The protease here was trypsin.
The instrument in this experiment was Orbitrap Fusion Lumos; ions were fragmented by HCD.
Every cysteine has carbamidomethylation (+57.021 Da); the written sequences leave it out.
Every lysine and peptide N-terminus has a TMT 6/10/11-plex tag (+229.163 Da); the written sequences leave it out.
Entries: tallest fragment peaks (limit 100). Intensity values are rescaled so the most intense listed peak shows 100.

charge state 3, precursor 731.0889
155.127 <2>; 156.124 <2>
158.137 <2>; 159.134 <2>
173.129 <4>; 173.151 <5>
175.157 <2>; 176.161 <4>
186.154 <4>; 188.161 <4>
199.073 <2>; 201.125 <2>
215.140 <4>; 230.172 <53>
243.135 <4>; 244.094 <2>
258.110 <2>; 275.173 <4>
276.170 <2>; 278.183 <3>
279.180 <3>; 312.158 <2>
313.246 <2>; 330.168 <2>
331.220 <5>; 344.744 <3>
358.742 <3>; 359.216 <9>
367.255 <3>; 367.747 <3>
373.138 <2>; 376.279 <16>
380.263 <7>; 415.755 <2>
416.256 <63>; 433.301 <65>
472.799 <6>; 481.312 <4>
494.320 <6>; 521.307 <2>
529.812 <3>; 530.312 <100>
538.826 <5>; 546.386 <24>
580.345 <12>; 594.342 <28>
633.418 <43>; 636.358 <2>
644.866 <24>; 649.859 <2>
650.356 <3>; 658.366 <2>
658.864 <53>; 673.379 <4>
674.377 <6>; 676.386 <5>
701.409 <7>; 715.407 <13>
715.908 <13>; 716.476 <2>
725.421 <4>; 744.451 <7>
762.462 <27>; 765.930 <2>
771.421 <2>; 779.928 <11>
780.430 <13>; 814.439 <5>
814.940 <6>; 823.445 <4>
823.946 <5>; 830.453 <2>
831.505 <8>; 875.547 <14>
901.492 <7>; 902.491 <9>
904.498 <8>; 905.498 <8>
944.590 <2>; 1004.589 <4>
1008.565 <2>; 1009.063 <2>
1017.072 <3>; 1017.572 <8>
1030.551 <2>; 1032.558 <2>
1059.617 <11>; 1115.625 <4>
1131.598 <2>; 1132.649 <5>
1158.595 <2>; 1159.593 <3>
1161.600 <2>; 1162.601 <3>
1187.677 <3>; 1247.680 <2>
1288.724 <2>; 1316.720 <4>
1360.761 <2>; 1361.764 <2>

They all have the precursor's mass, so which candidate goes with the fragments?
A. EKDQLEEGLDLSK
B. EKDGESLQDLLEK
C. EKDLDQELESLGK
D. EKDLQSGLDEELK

Choice C (EKDLDQELESLGK).

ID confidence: 0.99
Labelled peaks:
  173.129 internal SL-28
  201.125 internal SL
  215.140 internal EL-28
  230.172 cleaved tag
  243.135 internal EL
  244.094 internal DQ
  258.110 internal QE
  312.158 internal LES-18
  330.168 internal LES
  331.220 a1
  358.742 b2(2+)
  359.216 b1
  373.138 internal DQE
  376.279 y1
  416.256 b3(2+)
  433.301 y2
  472.799 b4(2+)
  521.307 b5-18(2+)
  530.312 b5(2+)
  546.386 y3
  594.342 b6(2+)
  633.418 y4
  649.859 b7-18(2+)
  650.356 b7-17(2+)
  658.864 b7(2+)
  701.409 internal KDLD
  715.407 b8(2+)
  715.908 b8(2+) isotope
  716.476 b2
  725.421 precursor-17(3+)
  744.451 y5-18
  762.462 y5
  771.421 b9-17(2+)
  779.928 b9(2+)
  780.430 b9(2+) isotope
  814.439 b10-18(2+)
  814.940 b10-18(2+) isotope
  823.445 b10(2+)
  823.946 b10(2+) isotope
  831.505 b3
  875.547 y6
  944.590 b4
  1004.589 y7
  1059.617 b5
  1115.625 y8-17
  1132.649 y8
  1187.677 b6
  1247.680 y9
  1288.724 a7
  1316.720 b7
  1360.761 y10
  1361.764 y10 isotope